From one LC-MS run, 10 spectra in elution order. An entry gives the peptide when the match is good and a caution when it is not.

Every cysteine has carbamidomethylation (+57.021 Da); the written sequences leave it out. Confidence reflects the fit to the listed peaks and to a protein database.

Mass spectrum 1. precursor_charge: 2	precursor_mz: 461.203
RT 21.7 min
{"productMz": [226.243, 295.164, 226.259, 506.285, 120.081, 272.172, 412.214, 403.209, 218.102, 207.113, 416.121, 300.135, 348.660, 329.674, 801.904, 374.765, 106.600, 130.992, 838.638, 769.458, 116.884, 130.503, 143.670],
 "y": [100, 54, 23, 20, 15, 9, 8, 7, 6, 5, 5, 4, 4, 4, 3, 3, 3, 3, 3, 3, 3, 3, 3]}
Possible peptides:
#1 FST[Phospho]PHPR: favoured
#2 FS[Phospho]TPHPR: outside chance
The doubt is over which residue is modified.
Peak assignments for the leading candidate: F immonium = 120.081, a2 = 207.113, y2 = 272.172, y5-H3PO4^2 = 295.164, p-H3PO4^2 = 412.214, b3 = 416.121, y4 = 506.285

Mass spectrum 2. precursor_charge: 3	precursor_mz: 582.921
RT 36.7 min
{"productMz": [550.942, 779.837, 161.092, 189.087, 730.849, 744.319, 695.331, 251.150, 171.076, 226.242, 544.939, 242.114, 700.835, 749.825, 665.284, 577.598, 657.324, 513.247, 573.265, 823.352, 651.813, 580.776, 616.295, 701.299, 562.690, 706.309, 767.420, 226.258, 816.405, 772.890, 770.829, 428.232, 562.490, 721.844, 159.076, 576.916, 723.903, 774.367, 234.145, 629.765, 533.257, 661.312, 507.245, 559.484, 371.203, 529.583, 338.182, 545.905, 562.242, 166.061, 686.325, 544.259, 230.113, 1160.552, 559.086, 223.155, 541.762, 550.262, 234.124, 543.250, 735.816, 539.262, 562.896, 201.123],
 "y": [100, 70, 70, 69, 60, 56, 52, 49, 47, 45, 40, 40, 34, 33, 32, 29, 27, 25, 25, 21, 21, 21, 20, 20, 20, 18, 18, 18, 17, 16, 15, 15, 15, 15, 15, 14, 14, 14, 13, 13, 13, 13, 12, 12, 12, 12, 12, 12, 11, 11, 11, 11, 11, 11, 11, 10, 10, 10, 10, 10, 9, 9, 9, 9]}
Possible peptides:
#1 TSASAASWS[Phospho]FKGDHSK: uncertain
#2 TSASAAS[Phospho]WSFKGDHSK: uncertain
The doubt is over which residue is modified.
Peak assignments for the leading candidate: internal SA = 159.076, a2 = 161.092, b2-H2O = 171.076, b2 = 189.087, internal ASA = 230.113, y2 = 234.145, b3-H2O = 242.114, y3 = 371.203, y5 = 543.250, p-H3PO4^3 = 550.262, p-H2O^3 = 576.916, y10-H3PO4^2 = 580.776, y11-H3PO4^2 = 616.295, y10^2 = 629.765, y12-H3PO4^2 = 651.813, y11^2 = 665.284, y13-H3PO4^2 = 695.331, y14-H3PO4^2 = 730.849, y13^2 = 744.319, y14-H2O^2 = 770.829, y15-H3PO4^2 = 774.367, y14^2 = 779.837, y15^2 = 823.352, y10-H3PO4 = 1160.552

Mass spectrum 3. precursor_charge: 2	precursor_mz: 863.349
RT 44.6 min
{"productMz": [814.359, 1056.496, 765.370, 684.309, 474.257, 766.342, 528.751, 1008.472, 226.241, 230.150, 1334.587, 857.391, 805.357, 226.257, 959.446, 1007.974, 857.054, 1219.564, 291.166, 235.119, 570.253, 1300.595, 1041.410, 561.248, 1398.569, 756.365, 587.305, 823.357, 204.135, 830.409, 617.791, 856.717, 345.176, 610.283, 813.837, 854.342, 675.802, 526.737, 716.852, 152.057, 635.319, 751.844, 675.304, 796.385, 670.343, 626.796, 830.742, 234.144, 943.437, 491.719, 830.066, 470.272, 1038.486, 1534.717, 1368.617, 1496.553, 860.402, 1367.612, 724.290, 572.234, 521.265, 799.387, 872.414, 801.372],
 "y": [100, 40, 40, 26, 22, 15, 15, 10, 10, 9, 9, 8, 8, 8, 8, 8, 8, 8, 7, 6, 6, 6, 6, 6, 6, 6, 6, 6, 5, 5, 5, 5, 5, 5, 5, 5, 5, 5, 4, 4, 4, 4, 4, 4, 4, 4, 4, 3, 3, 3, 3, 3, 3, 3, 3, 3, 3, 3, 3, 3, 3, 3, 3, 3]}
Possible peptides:
#1 TKDELT[Phospho]EEES[Phospho]LSGK: probable
#2 TKDELT[Phospho]EEESLS[Phospho]GK: outside chance
The doubt is over which residue is modified.
Peak assignments for the leading candidate: y2 = 204.135, b2 = 230.150, y3 = 291.166, b3 = 345.176, b5 = 587.305, b6-H3PO4 = 670.343, b7-H3PO4 = 799.387, p-H3PO4^2 = 814.359, p-H2O^2 = 854.342, y8-H3PO4 = 860.402, y9-H3PO4 = 1041.410, y12-H3PO4 = 1398.569, y12 = 1496.553

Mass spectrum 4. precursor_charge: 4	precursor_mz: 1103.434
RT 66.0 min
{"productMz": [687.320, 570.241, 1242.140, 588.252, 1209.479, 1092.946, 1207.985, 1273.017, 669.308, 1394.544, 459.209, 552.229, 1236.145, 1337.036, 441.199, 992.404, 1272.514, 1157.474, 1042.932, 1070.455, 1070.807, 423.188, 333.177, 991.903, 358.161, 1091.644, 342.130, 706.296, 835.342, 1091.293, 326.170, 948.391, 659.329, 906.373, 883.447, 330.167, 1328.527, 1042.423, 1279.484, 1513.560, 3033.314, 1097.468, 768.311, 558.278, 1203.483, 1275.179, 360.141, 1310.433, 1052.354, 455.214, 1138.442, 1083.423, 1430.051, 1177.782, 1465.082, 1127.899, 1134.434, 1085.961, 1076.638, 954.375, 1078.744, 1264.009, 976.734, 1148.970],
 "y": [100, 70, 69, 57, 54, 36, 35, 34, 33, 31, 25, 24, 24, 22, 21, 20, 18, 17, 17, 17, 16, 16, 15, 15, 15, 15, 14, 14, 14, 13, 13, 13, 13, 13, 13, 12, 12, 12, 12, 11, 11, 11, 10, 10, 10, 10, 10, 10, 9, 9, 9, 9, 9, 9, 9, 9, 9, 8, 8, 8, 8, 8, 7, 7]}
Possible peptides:
#1 EVETEVPVEEDES[Phospho]ADEETETTSTEEEKEEDAEEEDGEK: secure
Peak assignments: internal EVP = 326.170, a3 = 330.167, y3 = 333.177, internal ETE-H2O = 342.130, b3 = 358.161, internal ETE = 360.141, b4-H2O = 441.199, internal PVEE = 455.214, b4 = 459.209, b5-H2O = 570.241, b5 = 588.252, a6 = 659.329, b6-H2O = 669.308, b6 = 687.320, y6 = 706.296, y7 = 835.342, b8 = 883.447, y8 = 906.373, y16^2 = 948.391, y17^2 = 991.903, y17^2 iso1 = 992.404, y18^2 = 1042.423, y18^2 iso1 = 1042.932, y19^2 = 1092.946, y20-NH3^2 = 1148.970, y20^2 = 1157.474, y21^2 = 1207.985, y32^3 = 1242.140, y22-NH3^2 = 1264.009, y22^2 = 1272.514, y22^2 iso1 = 1273.017, y33^3 = 1275.179, y11 = 1279.484, y23-NH3^2 = 1328.527, y23^2 = 1337.036, y24^2 = 1394.544, y25^2 = 1430.051, y26^2 = 1513.560

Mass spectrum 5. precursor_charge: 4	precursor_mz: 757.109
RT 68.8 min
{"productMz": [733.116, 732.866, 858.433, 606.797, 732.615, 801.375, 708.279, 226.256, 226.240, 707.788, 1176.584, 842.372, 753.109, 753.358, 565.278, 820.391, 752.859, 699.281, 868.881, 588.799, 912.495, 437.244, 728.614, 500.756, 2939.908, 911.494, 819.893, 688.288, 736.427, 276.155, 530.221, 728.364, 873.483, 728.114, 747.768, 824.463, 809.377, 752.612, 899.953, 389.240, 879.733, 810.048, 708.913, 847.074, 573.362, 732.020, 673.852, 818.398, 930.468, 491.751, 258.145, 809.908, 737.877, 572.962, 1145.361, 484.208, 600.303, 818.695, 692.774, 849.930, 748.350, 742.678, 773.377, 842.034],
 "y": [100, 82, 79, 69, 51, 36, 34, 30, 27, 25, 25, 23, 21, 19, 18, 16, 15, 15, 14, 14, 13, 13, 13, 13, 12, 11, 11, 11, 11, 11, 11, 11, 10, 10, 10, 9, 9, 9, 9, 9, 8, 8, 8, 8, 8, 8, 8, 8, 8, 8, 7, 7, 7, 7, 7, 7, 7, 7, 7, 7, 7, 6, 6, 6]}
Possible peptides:
#1 REEDASLKAET[Phospho]PGSGAGISSEHYAILEK: secure
Peak assignments: y2-H2O = 258.145, y2 = 276.155, y3 = 389.240, y7^2 = 437.244, b9-H2O^2 = 491.751, b9^2 = 500.756, b4 = 530.221, b10^2 = 565.278, y5 = 573.362, y10^2 = 588.799, b11-H3PO4^2 = 606.797, y12^2 = 673.852, b6 = 688.288, p-H3PO4^4 = 732.615, p-H3PO4^4 iso1 = 732.866, p-H3PO4^4 iso2 = 733.116, y6 = 736.427, y14^2 = 737.877, p-H2O^4 = 752.612, p-NH3^4 = 752.859, p-NH3^4 iso1 = 753.109, p-NH3^4 iso2 = 753.358, a7 = 773.377, b7 = 801.375, y16^2 = 809.908, b17-H3PO4^2 = 819.893, b17-H3PO4^2 iso1 = 820.391, b24^3 = 842.034, y17-NH3^2 = 849.930, y17^2 = 858.433, b17^2 = 868.881, y7 = 873.483, b25^3 = 879.733, y18-H3PO4^2 = 899.953, y10 = 1176.584

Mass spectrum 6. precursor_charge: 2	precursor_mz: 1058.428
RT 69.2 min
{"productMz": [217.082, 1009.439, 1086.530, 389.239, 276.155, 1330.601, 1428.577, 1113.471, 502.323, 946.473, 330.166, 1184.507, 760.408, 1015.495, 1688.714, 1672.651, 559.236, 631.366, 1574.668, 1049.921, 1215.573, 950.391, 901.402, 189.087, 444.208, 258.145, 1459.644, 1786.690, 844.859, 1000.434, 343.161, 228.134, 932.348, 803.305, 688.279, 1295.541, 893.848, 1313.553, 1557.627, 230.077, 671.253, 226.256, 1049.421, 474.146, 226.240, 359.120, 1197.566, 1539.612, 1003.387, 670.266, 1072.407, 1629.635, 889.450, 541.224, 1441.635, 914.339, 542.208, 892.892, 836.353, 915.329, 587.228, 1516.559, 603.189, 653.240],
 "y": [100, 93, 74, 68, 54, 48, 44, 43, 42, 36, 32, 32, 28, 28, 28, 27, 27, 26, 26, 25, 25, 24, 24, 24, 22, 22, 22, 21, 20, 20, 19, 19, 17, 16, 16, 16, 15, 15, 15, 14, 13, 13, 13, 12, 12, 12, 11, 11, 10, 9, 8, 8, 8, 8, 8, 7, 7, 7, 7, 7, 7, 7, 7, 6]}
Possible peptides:
#1 SEINDEDEAS[Phospho]GEEELLEK: secure
Peak assignments: a2 = 189.087, b2 = 217.082, internal IN = 228.134, internal ND = 230.077, y2-H2O = 258.145, y2 = 276.155, b3 = 330.166, internal IND = 343.161, internal NDE = 359.120, y3 = 389.239, b4 = 444.208, internal NDED = 474.146, y4 = 502.323, b5-H2O = 541.224, b5-NH3 = 542.208, b5 = 559.236, y5 = 631.366, b6-H2O = 670.266, b6-NH3 = 671.253, b6 = 688.279, y6 = 760.408, b7 = 803.305, y15-H3PO4^2 = 844.859, y7 = 889.450, y15^2 = 893.848, y16-H3PO4^2 = 901.402, b8-H2O = 914.339, b8-NH3 = 915.329, b8 = 932.348, y8 = 946.473, y16^2 = 950.391, b9 = 1003.387, p-H3PO4^2 = 1009.439, y9-H3PO4 = 1015.495, p-H2O^2 = 1049.421, p-NH3^2 = 1049.921, b10-H3PO4 = 1072.407, y10-H3PO4 = 1086.530, y9 = 1113.471, y10 = 1184.507, y11-H3PO4 = 1215.573, y11-H2O = 1295.541, y11 = 1313.553, y12-H3PO4 = 1330.601, y12 = 1428.577, y13-H3PO4 = 1459.644, b14-H3PO4 = 1516.559, y13-H2O = 1539.612, y13 = 1557.627, y14-H3PO4 = 1574.668, b15-H3PO4 = 1629.635, y14 = 1672.651, y15-H3PO4 = 1688.714, y15 = 1786.690

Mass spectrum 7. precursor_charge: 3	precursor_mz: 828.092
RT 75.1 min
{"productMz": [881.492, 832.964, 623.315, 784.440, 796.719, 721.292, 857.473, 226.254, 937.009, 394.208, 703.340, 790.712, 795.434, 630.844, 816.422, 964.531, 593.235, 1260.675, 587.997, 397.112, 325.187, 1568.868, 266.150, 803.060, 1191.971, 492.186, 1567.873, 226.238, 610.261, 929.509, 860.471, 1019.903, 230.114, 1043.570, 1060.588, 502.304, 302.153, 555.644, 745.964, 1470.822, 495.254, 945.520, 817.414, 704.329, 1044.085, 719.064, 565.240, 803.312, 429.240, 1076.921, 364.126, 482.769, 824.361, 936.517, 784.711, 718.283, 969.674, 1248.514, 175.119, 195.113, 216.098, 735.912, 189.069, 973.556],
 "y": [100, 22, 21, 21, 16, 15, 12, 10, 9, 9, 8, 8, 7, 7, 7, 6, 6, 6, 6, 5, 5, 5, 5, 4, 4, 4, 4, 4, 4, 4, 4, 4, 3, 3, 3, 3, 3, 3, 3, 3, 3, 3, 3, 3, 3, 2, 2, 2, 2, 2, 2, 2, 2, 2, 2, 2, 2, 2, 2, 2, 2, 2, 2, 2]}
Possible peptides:
#1 TQS[Phospho]PVQPPPPLPAQPHSAAGGVIR: probable
Peak assignments: y1 = 175.119, internal PP = 195.113, b2 = 230.114, internal PVQ = 325.187, internal S[Phospho]PV = 364.126, internal PAQP = 394.208, b3 = 397.112, y10^2 = 482.769, internal QS[Phospho]PV = 492.186, b5-H3PO4 = 495.254, internal PPPPL = 502.304, a5 = 565.240, b5 = 593.235, b6-H3PO4 = 623.315, y13^2 = 630.844, b6 = 721.292, y15^2 = 735.912, y16^2 = 784.440, p-H3PO4^3 = 795.434, b8-H3PO4 = 817.414, y17^2 = 832.964, y18^2 = 881.492, y19-H2O^2 = 936.517, y19-NH3^2 = 937.009, y19^2 = 945.520, y10 = 964.531, y13 = 1260.675, y15 = 1470.822, y16 = 1567.873, y16 iso1 = 1568.868

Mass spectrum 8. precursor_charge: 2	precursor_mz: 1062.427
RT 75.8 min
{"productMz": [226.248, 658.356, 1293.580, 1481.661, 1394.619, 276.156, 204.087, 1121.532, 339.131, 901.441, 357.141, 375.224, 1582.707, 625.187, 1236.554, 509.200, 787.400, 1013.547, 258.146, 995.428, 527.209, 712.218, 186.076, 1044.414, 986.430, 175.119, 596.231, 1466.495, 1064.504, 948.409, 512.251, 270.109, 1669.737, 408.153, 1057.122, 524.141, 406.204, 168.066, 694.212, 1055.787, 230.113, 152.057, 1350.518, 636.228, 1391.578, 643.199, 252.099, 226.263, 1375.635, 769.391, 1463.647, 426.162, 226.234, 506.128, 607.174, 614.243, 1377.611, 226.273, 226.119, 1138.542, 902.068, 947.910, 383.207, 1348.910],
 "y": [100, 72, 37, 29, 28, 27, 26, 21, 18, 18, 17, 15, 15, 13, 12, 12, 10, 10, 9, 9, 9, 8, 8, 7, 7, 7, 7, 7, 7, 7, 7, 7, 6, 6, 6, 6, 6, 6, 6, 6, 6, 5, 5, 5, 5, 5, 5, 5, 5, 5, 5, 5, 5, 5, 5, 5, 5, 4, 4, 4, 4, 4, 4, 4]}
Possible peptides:
#1 [Acetyl]-ASS[Phospho]SSTSTGDGYNEPWVEK: uncertain
#2 [Acetyl]-AS[Phospho]SSSTSTGDGYNEPWVEK: uncertain
#3 [Acetyl]-ASSS[Phospho]STSTGDGYNEPWVEK: outside chance
The doubt is over which residue is modified.
Peak assignments for the leading candidate: y2-H2O = 258.146, b3-H3PO4 = 270.109, y2 = 276.156, b4-H3PO4 = 357.141, y3 = 375.224, internal PWV = 383.207, internal EPWV = 512.251, b5-H2O = 524.141, b6-H2O = 625.187, b6 = 643.199, y5 = 658.356, b7-H2O = 712.218, y6-H2O = 769.391, y6 = 787.400, y7 = 901.441, y8 = 1064.504, y9 = 1121.532, y10 = 1236.554, y11 = 1293.580, y12 = 1394.619, y13-H2O = 1463.647, b14 = 1466.495, y13 = 1481.661, y14 = 1582.707, y15 = 1669.737

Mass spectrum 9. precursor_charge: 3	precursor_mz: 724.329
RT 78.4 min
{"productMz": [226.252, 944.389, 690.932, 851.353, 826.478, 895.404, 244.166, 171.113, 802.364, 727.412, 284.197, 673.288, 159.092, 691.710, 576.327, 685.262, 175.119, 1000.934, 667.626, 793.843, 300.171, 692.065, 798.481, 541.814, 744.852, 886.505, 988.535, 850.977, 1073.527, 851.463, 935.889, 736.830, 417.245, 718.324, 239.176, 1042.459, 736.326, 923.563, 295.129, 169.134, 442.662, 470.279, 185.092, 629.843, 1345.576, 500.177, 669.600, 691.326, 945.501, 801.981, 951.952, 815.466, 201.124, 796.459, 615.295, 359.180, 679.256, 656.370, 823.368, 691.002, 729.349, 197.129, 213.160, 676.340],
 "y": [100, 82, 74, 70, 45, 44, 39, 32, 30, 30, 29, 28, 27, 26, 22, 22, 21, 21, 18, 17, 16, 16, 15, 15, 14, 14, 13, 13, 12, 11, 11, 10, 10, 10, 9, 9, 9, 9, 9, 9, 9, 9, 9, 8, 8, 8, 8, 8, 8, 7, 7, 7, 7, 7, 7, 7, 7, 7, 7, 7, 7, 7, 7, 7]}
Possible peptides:
#1 GLLWDDSNVESKS[Phospho]QDLER: probable
#2 GLLWDDSNVES[Phospho]KSQDLER: outside chance
The doubt is over which residue is modified.
Peak assignments for the leading candidate: W immonium = 159.092, b2 = 171.113, y1 = 175.119, b3 = 284.197, y3 = 417.245, b4 = 470.279, y16^3 = 667.626, p-H2O^3 = 718.324, y6-H3PO4 = 729.349, y12^2 = 736.326, y12^2 iso1 = 736.830, y13-H3PO4^2 = 744.852, y13^2 = 793.843, y14-H3PO4^2 = 802.364, y14^2 = 851.353, y15-H3PO4^2 = 895.404, y15-NH3^2 = 935.889, y15^2 = 944.389, y16-H3PO4^2 = 951.952, y16^2 = 1000.934, y8 = 1042.459, y9-H3PO4 = 1073.527

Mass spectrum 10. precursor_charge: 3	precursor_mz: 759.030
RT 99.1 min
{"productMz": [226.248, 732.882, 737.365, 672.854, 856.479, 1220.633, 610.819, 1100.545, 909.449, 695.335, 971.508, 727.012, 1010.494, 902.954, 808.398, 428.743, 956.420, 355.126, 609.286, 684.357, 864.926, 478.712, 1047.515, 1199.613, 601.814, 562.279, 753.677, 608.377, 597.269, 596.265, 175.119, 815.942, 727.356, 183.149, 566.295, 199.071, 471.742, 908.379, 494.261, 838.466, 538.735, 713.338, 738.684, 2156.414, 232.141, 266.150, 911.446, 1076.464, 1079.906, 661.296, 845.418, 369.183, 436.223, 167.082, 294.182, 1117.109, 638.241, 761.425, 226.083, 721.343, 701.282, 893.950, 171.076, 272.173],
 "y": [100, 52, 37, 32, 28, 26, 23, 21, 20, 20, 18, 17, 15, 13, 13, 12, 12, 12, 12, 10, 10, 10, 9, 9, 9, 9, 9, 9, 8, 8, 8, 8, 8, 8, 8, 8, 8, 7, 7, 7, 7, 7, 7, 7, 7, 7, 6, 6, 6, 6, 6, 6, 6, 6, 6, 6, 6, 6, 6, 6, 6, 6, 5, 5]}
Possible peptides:
#1 VSSQS[Phospho]IEPPAVEDPQIELEK: uncertain
#2 VS[Phospho]SQSIEPPAVEDPQIELEK: outside chance
#3 VSS[Phospho]QSIEPPAVEDPQIELEK: outside chance
The doubt is over which residue is modified.
Peak assignments for the leading candidate: internal PPA = 266.150, y7^2 = 428.743, internal PPAVE = 494.261, internal PPAVED = 609.286, y12^2 = 684.357, b7-H3PO4 = 713.338, y13^2 = 732.882, y7-H2O = 838.466, y7 = 856.479, b8 = 908.379, y8 = 971.508, b10 = 1076.464, y9 = 1100.545, y10 = 1199.613

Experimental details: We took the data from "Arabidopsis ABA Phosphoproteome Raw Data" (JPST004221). Sample species: Arabidopsis thaliana. The study tracks how the Arabidopsis phosphoproteome responds to abscisic acid over time in shoots and roots. Two-week-old wild-type Col-0 seedlings were treated with 50 µM ABA for 0, 15, 30 and 90 min, with three independent biological replicates per condition. Sample conditions: strain: Col-0; genotype: wild type; material: root; treatment: abscisic acid (ABA); dose: 50 µM; time: 0 min; extract: phosphopeptide enrichment (HAMMOC). Cleavage enzyme: trypsin. Spectra from Q Exactive, fragmentation method HCD.